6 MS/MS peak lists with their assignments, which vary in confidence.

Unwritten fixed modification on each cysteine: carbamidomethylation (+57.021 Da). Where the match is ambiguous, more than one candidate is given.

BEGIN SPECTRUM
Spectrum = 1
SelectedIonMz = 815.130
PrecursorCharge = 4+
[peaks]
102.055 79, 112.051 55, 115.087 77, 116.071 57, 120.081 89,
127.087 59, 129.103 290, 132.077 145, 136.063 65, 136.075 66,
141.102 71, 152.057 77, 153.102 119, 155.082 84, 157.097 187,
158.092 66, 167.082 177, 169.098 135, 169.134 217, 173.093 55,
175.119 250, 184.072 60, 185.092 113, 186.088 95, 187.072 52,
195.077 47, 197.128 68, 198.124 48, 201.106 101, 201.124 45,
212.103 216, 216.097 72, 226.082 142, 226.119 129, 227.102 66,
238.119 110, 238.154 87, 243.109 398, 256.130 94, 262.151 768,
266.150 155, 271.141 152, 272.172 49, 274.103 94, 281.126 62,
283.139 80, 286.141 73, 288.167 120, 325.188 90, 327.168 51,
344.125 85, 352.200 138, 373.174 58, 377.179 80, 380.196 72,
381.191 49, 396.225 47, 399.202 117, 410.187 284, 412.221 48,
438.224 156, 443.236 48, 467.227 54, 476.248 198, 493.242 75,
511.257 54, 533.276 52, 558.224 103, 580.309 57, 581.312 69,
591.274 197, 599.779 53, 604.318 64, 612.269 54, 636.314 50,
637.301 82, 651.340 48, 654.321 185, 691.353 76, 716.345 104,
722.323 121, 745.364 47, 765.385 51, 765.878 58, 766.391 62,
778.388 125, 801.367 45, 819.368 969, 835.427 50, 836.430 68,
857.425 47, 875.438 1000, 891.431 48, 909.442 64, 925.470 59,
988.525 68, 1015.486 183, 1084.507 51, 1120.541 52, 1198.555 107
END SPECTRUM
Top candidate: GVNQPSAPSAPNLANASGEVVNS[+79.9663]PVPMDVDSR at M+1
Reliability: 0.95
Also possible: none
Mods: phosphorylation on S23; Molecular formula: C132H215N40O52PS; Cleavages seen: 14 of 31; Source protein: NSDC (NCU02666, Q7SH63); Organism: Neurospora crassa
Interpreted peaks: imm. E 102.06; a2 129.10; b2 157.10; y1-NH3 158.09; y1 175.12; int ASG 216.10; int PSA-H2O 238.12; int PSA 256.13; y2 262.15; b3 271.14; int SGE 274.10; int APN 283.14; int GEV 286.14; int PNL 325.19; int APSA 327.17; int PMD 344.13; int SGEV 373.17; y3 377.18; b4-H2O 381.19; int APNL 396.23; b4 399.20; y7^2+ 410.19; int PSAPN 467.23; y4 476.25; int PMDVD 558.22; int PSAPNL 580.31; int PSAPNL iso1 581.31; y5 591.27; y11-H3PO4^2+ 599.78; b7-H2O 636.31; b7-NH3 637.30; b7 654.32; y6 722.32; y7 819.37; b10-H2O 891.43; b10 909.44; y9 1015.49; y10-H3PO4 1084.51; b12 1120.54; y11-H3PO4 1198.56

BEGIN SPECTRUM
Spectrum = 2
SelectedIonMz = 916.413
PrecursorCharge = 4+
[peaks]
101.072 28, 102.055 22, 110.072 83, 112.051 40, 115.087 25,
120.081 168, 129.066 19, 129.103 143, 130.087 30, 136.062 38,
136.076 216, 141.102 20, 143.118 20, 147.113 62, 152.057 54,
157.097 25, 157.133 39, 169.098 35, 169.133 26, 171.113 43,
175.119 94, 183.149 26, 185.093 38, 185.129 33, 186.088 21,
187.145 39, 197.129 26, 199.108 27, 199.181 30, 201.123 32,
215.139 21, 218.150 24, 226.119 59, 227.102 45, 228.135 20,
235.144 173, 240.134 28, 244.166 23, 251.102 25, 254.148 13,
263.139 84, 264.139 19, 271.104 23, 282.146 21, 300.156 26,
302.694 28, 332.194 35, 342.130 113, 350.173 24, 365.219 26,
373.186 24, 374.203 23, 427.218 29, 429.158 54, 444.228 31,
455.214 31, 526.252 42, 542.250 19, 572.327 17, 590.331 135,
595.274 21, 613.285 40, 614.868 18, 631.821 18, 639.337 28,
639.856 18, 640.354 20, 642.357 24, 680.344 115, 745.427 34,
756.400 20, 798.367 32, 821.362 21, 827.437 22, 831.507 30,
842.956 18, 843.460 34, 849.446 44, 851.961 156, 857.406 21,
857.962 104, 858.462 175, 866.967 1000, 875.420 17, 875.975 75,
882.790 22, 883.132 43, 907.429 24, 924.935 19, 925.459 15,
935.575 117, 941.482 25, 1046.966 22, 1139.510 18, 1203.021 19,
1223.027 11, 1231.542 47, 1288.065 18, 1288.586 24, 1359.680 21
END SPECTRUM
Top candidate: GSSGLN[+0.9840]GASADHS[+79.9663]RKS[+79.9663]SVTISAAPPSHNANGGPVGGAK at M+1
Reliability: 0.30
Also possible: other (confidence 0.70)
Interpreted peaks: imm. H 110.07; y1-H2O 129.10; y1-NH3 130.09; y1 147.11; y2-NH3 201.12; y2 218.15; b4-H2O 271.10; y4 332.19; y14^2+ 631.82; y8 642.36; y15^2+ 680.34; y9 756.40; y10 827.44; y11 941.48; y15 1359.68

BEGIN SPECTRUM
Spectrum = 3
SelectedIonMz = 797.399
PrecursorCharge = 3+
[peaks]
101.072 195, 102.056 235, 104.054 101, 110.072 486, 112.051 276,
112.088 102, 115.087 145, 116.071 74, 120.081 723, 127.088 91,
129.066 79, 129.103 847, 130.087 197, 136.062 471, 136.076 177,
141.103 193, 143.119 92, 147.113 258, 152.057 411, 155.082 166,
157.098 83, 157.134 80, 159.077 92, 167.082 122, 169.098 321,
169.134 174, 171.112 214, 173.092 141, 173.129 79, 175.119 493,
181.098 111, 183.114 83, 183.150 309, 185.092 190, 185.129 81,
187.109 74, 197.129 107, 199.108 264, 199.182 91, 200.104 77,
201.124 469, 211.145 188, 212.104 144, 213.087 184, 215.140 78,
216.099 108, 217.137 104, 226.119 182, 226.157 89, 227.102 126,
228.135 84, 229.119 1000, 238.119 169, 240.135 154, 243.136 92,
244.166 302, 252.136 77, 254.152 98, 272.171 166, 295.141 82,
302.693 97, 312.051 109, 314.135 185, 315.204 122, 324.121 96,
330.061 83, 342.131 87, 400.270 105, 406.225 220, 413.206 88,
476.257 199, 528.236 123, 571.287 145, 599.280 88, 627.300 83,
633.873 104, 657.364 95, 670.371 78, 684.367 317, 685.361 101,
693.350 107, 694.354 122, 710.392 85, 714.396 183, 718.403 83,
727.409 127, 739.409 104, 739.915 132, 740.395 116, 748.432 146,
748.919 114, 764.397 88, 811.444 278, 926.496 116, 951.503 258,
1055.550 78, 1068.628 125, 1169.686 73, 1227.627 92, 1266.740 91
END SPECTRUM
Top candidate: RADEVLLEETALGT[+79.9663]PGAADRPK at M+1
Reliability: 0.99
Also possible: none
Mods: phosphorylation on T14; Molecular formula: C98H166N29O38P; Cleavages seen: 11 of 21; Source protein: Uncharacterized protein (NCU03994, Q7RXI9); Organism: Neurospora crassa
Interpreted peaks: imm. E 102.06; imm. R-NH3 112.09; y1-H2O 129.10; y1-NH3 130.09; y1 147.11; y2-H2O 226.16; y2 244.17; y3 400.27; y8^2+ 406.23; y10-H3PO4^2+ 476.26; b5 571.29; y6 657.36; b6 684.37; y7 714.40; parent-H3PO4^3+ 764.40; y8 811.44; b8 926.50; y10-H3PO4 951.50; b9 1055.55; b11 1227.63

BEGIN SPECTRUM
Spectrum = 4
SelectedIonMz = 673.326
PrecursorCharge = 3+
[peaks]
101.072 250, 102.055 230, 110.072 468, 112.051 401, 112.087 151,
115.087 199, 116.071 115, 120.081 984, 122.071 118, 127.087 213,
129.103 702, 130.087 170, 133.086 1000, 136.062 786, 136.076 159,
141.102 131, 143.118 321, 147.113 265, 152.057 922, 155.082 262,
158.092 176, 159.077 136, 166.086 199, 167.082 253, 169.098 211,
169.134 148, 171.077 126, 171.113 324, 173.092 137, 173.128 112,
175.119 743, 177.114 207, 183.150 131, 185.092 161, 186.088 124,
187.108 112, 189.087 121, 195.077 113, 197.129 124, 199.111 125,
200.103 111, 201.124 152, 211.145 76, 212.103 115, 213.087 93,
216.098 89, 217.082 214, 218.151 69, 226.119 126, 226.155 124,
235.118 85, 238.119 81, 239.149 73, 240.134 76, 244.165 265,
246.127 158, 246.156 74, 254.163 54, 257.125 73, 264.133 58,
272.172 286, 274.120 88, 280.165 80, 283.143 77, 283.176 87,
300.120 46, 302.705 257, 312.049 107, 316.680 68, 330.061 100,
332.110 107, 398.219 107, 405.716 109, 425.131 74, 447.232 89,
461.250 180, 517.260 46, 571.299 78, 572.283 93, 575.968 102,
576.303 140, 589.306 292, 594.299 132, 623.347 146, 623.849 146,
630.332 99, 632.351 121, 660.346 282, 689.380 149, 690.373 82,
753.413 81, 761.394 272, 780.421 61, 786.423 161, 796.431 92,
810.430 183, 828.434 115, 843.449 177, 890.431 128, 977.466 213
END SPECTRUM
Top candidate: S[+79.9663]SFGRLPTISETAQNTAR at M+2
Reliability: 0.50
Also possible: SS[+79.9663]FGRLPTISETAQNTAR at M+2 (confidence 0.45)
Source protein: Uncharacterized protein (NCU09017, Q7S0R6); Organism: Neurospora crassa
Interpreted peaks, assuming the first: imm. Q 101.07; imm. E 102.06; imm. R-NH3 112.09; imm. F 120.08; y1-NH3 158.09; y1 175.12; y2 246.16; y4 461.25; b5-H3PO4 517.26; y5-H2O 571.30; y5-NH3 572.28; y5 589.31; b6-H3PO4 630.33; y6 660.35; y7 761.39; b8-H3PO4 828.43; y8 890.43; y9 977.47

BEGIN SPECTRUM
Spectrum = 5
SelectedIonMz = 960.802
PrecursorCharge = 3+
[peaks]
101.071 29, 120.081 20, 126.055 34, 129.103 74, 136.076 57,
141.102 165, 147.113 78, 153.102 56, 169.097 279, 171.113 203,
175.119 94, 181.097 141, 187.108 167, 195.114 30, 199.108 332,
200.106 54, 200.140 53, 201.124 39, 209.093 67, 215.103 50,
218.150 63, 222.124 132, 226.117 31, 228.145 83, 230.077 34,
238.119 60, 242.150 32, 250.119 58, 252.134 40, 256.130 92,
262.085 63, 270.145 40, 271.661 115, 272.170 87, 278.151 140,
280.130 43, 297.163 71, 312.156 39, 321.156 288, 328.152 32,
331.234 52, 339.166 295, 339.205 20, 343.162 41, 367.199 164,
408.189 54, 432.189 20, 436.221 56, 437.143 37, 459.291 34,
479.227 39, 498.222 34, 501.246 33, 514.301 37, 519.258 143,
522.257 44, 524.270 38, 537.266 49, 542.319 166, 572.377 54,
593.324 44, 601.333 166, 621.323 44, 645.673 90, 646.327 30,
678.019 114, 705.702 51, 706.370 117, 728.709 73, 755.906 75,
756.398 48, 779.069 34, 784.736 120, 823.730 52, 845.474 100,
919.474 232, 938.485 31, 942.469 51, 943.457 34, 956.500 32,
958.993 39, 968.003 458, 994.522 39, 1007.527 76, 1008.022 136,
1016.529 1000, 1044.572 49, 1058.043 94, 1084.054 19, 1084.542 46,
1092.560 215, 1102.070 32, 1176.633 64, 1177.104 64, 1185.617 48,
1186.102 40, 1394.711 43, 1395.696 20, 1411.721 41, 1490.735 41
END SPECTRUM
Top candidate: DVPTPAST[+79.9663]PPPTEVPETLVQSDNRPR
Reliability: 0.60
Also possible: DVPT[+79.9663]PASTPPPTEVPETLVQSDNRPR (confidence 0.25); other (confidence 0.15)
Source protein: Ribonucleoside-diphosphate reductase large chain (rnr-1, Q9UW15); Organism: Neurospora crassa
Interpreted peaks, assuming the first: imm. Q 101.07; y1 175.12; a2 187.11; b2 215.10; int PAS-H2O 238.12; int TPA-H2O 252.13; int PAS 256.13; int TPA 270.15; y4^2+ 271.66; y2 272.17; b3 312.16; int PTE 328.15; int PTPA 367.20; int PAST[+79.9663] 437.14; int PPPTE 522.26; int PPTEV 524.27; y4 542.32; y10^2+ 593.32; int PPPTEV 621.32; y12^2+ 706.37; y13^2+ 755.91; y16^2+ 919.47; y17-H2O^2+ 958.99; y17^2+ 968.00; y18-H2O^2+ 1007.53; y18-NH3^2+ 1008.02; y18^2+ 1016.53; y19-H3PO4^2+ 1058.04; y12-NH3 1394.71; y12 1411.72

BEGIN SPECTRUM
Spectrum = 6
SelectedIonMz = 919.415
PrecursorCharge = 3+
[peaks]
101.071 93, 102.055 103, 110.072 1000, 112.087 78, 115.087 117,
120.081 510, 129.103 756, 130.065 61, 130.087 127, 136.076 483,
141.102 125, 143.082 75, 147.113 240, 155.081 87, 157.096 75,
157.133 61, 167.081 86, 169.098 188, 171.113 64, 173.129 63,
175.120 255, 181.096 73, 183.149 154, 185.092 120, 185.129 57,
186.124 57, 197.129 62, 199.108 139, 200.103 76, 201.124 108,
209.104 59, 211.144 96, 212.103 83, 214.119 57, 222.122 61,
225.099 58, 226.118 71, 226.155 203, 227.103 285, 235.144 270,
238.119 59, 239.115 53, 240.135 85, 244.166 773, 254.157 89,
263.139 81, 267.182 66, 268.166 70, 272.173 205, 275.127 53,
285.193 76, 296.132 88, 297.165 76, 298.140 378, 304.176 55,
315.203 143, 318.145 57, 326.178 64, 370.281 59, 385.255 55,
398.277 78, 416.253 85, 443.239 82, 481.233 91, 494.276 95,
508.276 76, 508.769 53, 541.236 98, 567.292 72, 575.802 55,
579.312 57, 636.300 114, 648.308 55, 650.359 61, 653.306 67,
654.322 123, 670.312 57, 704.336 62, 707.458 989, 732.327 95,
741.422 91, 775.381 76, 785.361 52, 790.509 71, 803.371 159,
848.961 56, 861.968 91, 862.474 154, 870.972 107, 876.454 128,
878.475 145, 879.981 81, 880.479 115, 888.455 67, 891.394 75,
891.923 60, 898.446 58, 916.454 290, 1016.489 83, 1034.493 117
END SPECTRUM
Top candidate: KGVLLDDHHY[+79.9663]FSEEEPEAYTAPK at M+1
Reliability: 0.55
Also possible: KGVLLDDHHYFS[+79.9663]EEEPEAYTAPK at M+1 (confidence 0.45)
Source protein: Pre-rRNA processing protein Tsr1 (NCU01503, Q1K5K8); Organism: Neurospora crassa
Interpreted peaks, assuming the first: imm. E 102.06; imm. H 110.07; imm. F 120.08; y1-H2O 129.10; y1-NH3 130.09; imm. Y 136.08; y1 147.11; b2-NH3 169.10; b2 186.12; y2-H2O 226.16; y2 244.17; b3-H2O 267.18; b3-NH3 268.17; b3 285.19; int PEA 298.14; y3 315.20; a4 370.28; b4 398.28; y4 416.25; b9^2+ 508.28; y5 579.31; b7 741.42; y8 876.45; b8 878.48

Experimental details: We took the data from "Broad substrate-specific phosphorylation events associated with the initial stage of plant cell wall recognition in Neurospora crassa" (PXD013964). The sample was prepared from Neurospora crassa. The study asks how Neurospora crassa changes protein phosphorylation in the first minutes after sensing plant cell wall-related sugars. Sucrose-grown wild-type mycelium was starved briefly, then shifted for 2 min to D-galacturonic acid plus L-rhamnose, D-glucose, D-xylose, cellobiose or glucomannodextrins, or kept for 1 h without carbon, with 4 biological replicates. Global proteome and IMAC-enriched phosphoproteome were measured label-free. Digestion enzyme: trypsin. The instrument was Q Exactive.